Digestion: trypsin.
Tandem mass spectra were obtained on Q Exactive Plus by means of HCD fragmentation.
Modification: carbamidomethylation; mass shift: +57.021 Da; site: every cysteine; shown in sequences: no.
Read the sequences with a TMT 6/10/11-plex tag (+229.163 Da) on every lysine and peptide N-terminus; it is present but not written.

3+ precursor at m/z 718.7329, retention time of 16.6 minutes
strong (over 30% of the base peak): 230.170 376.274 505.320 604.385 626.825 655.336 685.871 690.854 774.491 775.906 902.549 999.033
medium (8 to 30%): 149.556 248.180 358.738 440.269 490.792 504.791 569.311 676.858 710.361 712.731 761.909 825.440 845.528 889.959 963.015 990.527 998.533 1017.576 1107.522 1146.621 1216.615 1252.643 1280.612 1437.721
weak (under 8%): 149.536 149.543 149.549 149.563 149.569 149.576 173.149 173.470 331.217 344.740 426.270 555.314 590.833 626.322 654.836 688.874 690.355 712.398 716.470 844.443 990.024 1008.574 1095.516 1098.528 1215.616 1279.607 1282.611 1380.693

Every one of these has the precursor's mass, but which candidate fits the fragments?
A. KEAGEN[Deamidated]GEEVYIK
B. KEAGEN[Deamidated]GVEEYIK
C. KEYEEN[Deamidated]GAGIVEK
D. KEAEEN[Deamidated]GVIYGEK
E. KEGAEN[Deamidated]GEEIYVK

Result: C, KEYEEN[Deamidated]GAGIVEK. Ion types: b and y; matched: 4 for A, 4 for B, 23 for C, 7 for D and 4 for E.

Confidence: secure
Interpreted peaks: 626.825 (b6²⁺), 604.385 (y3), 690.854 (b8²⁺), 775.906 (b10²⁺), 655.336 (b7²⁺), 774.491 (y5), 902.549 (y7), 505.320 (y2), 230.170 (whole tag), 376.274 (y1), 712.731 (p-H2O³⁺), 504.791 (b4²⁺), 825.440 (b11²⁺), 569.311 (b5²⁺), 358.738 (b2²⁺), 710.361 (b9-H2O²⁺), 1017.576 (y8), 1437.721 (b9), 1146.621 (y9), 845.528 (y6), 1252.643 (b6), 440.269 (b3²⁺), 889.959 (b12²⁺), 1380.693 (b8), 716.470 (b2), 1008.574 (b4)